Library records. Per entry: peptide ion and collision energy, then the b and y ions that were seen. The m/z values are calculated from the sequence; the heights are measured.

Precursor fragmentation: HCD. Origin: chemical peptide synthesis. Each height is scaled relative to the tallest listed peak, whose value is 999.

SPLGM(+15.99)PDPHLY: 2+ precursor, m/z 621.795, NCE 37
182.081	105	y1
185.092	533	b2
295.165	97	y2
298.176	160	b3
355.198	284	b4
371.182	9	y6(2+)
432.224	309	y3
474.716	46	b9(2+)
502.233	217	b5
529.277	999	y4
578.279	18	y10(2+)
644.304	24	y5
714.313	176	b7
741.357	188	y6
811.365	36	b8
888.392	14	y7
945.413	85	y8
948.424	24	b9
1058.498	35	y9

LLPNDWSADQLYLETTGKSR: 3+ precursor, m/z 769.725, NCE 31
175.119	711	y1
227.175	571	b2
325.185	171	y6(2+)
446.248	337	y8(2+)
447.267	310	y4
527.780	292	y9(2+)
548.315	233	y5
584.322	170	y10(2+)
648.351	164	y11(2+)
649.363	820	y6
741.383	764	y13(2+)
778.405	999	y7
784.899	944	y14(2+)
877.939	251	y15(2+)
891.489	768	y8
935.453	552	y16(2+)
992.474	448	y17(2+)
1041.000	908	y18(2+)
1054.553	659	y9
1167.637	230	y10

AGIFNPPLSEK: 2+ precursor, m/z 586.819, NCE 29
129.066	6	b2
147.113	18	y1
242.150	183	b3
335.692	59	y6(2+)
363.187	56	y3
389.218	29	b4
392.714	8	y7(2+)
466.248	17	y8(2+)
476.271	13	y4
503.261	40	b5
522.790	5	y9(2+)
551.301	2	y10(2+)
573.324	100	y5
600.314	4	b6
670.377	999	y6
697.367	2	b7
784.420	332	y7
810.451	6	b8
931.488	271	y8
1044.572	9	y9
1101.594	6	y10

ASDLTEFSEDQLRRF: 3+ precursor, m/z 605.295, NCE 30
159.076	116	b2
166.086	234	y1
274.103	254	b3
322.187	16	y2
360.219	76	y5(2+)
387.187	25	b4
417.733	27	y6(2+)
488.235	20	b5
525.770	95	y8(2+)
599.304	270	y9(2+)
663.826	361	y10(2+)
714.349	999	y11(2+)
719.431	29	y5
770.891	360	y12(2+)
828.405	582	y13(2+)
871.921	209	y14(2+)

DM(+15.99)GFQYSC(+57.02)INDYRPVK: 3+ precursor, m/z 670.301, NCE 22
147.113	32	y1
263.070	204	b2
320.091	50	b3
331.703	24	y5(2+)
343.234	9	y3
446.238	9	y7(2+)
467.159	44	b4
502.780	15	y8(2+)
582.795	13	y9(2+)
595.218	22	b5
626.311	131	y10(2+)
662.398	28	y5
707.843	236	y11(2+)
758.281	17	b6
771.872	320	y12(2+)
777.425	12	y6
845.406	129	y13(2+)
873.917	999	y14(2+)
891.468	20	y7
1005.344	10	b8

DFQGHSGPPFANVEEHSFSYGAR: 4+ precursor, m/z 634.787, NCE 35
175.119	999	y1
246.156	56	y2
263.103	195	b2
303.178	167	y3
365.151	68	b7(2+)
391.161	31	b3
413.678	483	b8(2+)
462.204	250	b9(2+)
462.720	347	y8(2+)
466.241	122	y4
527.241	107	y9(2+)
553.273	208	y5
570.934	34	y15(3+)
585.242	60	b5
591.762	112	y10(2+)
641.297	170	y11(2+)
672.274	30	b6
698.318	220	y12(2+)
700.341	235	y6
729.295	486	b7
733.837	348	y13(2+)
787.373	455	y7
807.371	166	y14(2+)
826.348	83	b8
855.897	181	y15(2+)
904.424	92	y16(2+)
924.432	268	y8
932.934	36	y17(2+)
976.450	62	y18(2+)
1053.475	154	y9
1070.469	34	b10
1182.517	152	y10

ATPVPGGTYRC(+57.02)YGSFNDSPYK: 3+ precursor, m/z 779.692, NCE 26
147.113	9	y1
173.092	35	b2
270.145	16	b3
310.176	4	y2
369.213	28	b4
407.229	23	y3
494.261	49	y4
609.288	3	y5
723.331	20	y6
747.328	4	y12(2+)
828.859	3	y13(2+)
870.399	6	y7
879.383	4	y14(2+)
907.894	17	y15(2+)
936.404	57	y16(2+)
957.431	8	y8
984.931	999	y17(2+)
1014.449	18	b19(2+)
1014.453	18	y9
1034.465	37	y18(2+)
1082.991	236	y19(2+)
1968.854	4	y17

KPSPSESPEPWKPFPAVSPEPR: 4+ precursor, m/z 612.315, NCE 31
157.097	53	b3(2+)
175.119	133	y1
226.155	130	b2
249.637	581	y4(2+)
272.172	737	y2
293.153	276	y5(2+)
313.187	63	b3
357.177	47	b7(2+)
401.214	100	y3
405.703	62	b8(2+)
426.732	80	y8(2+)
470.225	68	b9(2+)
483.245	23	b13(3+)
497.272	73	b5
498.267	999	y4
500.267	70	y9(2+)
503.273	45	y13(3+)
518.751	41	b10(2+)
578.638	20	y15(3+)
585.299	936	y5
588.298	22	b16(3+)
612.840	573	y11(2+)
626.314	224	b6
675.838	24	b12(2+)
684.367	346	y6
705.880	19	y12(2+)
713.346	539	b7
724.364	21	b13(2+)
754.406	216	y13(2+)
755.405	224	y7
797.899	284	b14(2+)
818.928	26	y14(2+)
846.425	26	b15(2+)
852.457	116	y8
867.454	37	y15(2+)
881.944	371	b16(2+)
931.478	72	b17(2+)
939.442	393	b9
999.526	40	y9
1036.495	19	b10
1096.579	282	y10
1159.576	17	y21(2+)
1222.574	95	b11
1350.669	49	b12

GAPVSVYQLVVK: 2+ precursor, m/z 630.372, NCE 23
129.066	6	b2
147.113	18	y1
226.119	37	b3
246.181	27	y2
325.187	42	b4
345.250	15	y3
412.219	21	b5
458.334	13	y4
468.282	1	y8(2+)
511.287	20	b6
517.816	2	y9(2+)
566.342	999	y10(2+)
586.392	19	y5
601.861	5	y11(2+)
674.351	7	b7
749.456	97	y6
802.409	3	b8
848.524	44	y7
915.493	5	b9
935.556	206	y8
1014.562	9	b10
1034.625	31	y9
1113.630	5	b11
1131.677	19	y10

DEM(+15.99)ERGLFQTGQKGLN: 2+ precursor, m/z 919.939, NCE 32
133.061	245	y1
245.077	151	b2
246.145	35	y2
303.166	34	y3
392.112	46	b3
431.261	758	y4
497.719	65	b8(2+)
559.320	55	y5
612.272	50	b10(2+)
616.341	189	y6
640.782	65	b11(2+)
659.865	73	y12(2+)
677.256	109	b5
717.389	201	y7
797.370	999	b14(2+)
847.361	308	b7
853.912	446	b15(2+)
862.425	143	y15(2+)
992.516	54	y9
994.430	455	b8
1122.488	395	b9
1223.536	179	b10
1280.558	157	b11
1408.616	209	b12

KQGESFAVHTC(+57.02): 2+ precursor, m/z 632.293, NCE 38
179.048	513	y1
257.161	181	b2
280.096	793	y2
314.182	29	b3
339.166	3	b6(2+)
374.685	8	b7(2+)
417.155	999	y3
443.225	31	b4
492.749	41	b9(2+)
504.216	32	y9(2+)
516.224	118	y4
530.257	25	b5
543.272	30	b10(2+)
587.261	109	y5
677.325	40	b6
734.329	36	y6
748.362	116	b7
821.361	51	y7
847.431	196	b8
950.404	14	y8
984.490	25	b9
1007.425	94	y9
1135.484	18	y10

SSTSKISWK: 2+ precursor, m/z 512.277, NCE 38
147.113	999	y1
175.071	495	b2
246.127	133	b5(2+)
331.205	100	y5(2+)
333.192	299	y2
374.721	157	y6(2+)
420.224	696	y3
425.245	324	y7(2+)
468.761	285	y8(2+)
491.246	77	b5
533.308	480	y4
604.330	173	b6
661.403	262	y5
691.362	151	b7
748.435	610	y6
849.483	450	y7
936.515	77	y8